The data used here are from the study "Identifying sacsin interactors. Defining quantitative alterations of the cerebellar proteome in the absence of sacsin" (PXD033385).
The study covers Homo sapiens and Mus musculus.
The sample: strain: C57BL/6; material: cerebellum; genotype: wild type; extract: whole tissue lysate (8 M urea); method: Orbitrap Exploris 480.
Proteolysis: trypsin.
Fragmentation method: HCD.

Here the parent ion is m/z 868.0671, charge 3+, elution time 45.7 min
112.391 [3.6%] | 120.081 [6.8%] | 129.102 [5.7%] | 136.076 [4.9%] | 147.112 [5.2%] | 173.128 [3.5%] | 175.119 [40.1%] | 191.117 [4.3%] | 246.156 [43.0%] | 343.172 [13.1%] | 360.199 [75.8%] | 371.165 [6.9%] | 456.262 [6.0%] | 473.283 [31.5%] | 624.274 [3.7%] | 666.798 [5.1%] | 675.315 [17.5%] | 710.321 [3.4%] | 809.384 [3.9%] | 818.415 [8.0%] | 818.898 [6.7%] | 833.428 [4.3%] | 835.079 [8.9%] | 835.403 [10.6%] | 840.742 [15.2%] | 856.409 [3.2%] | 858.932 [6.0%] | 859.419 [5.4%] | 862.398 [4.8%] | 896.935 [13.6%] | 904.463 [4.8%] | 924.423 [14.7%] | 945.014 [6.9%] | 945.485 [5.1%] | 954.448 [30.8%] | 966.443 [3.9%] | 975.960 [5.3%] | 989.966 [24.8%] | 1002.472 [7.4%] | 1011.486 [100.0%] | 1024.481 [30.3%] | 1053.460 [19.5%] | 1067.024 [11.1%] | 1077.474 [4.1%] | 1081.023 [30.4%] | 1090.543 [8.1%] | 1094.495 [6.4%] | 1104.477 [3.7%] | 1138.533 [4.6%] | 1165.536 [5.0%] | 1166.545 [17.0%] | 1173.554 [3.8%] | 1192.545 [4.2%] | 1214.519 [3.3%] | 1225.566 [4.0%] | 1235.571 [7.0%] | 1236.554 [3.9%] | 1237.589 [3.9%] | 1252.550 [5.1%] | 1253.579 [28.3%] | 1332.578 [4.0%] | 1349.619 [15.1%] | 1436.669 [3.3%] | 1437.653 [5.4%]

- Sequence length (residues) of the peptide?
  23 amino acid residues.

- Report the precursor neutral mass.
  Using (m/z − 1.00728) × 3, the mass is 2601.179 Da.

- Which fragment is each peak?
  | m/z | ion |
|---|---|
| 360.199 | y3 |
| 246.156 | y2 |
| 175.119 | y1 |
| 473.283 | y4 |
| 954.448 | b17^2 |
| 1253.579 | b11 |
| 989.966 | b18^2 |
| 1053.460 | b9 |
| 675.315 | y12^2 |
| 1166.545 | b10 |
| 1349.619 | y12 |
| 924.423 | b8 |
| 896.935 | b16^2 |
| 343.172 | y3-17 |
| 1235.571 | b11-18 |
| 120.081 | F immonium |
| 1094.495 | y9 |
| 456.262 | y4-17 |
| 1437.653 | b13 |
| 666.798 | y12-17^2 |
| 1165.536 | y10 |
| 862.398 | p-17^3 |
| 191.117 | a2 |
| 1192.545 | y21^2 |
| 1077.474 | y9-17 |
| 1332.578 | y12-17 |
| 809.384 | b7 |
| 966.443 | y8 |
| 1236.554 | b11-17 |
| 624.274 | y5 |
| 710.321 | b13-18^2 |
| 1436.669 | y13 |

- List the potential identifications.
  * AFTGREFDELSPSAQRDAC[+47.9847]LNAR	90%

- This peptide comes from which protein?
  Sarcoplasmic/endoplasmic reticulum calcium ATPase 2 (Atp2a2, O55143, Mus musculus), residues 651 to 673.

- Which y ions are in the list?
  y1, y2, y3, y4, y5, y8, y9, y10, y12, y13 and y21.

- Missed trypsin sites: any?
  2, located after R5 and R16.

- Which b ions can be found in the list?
  b7, b8, b9, b10, b11, b13, b16, b17 and b18.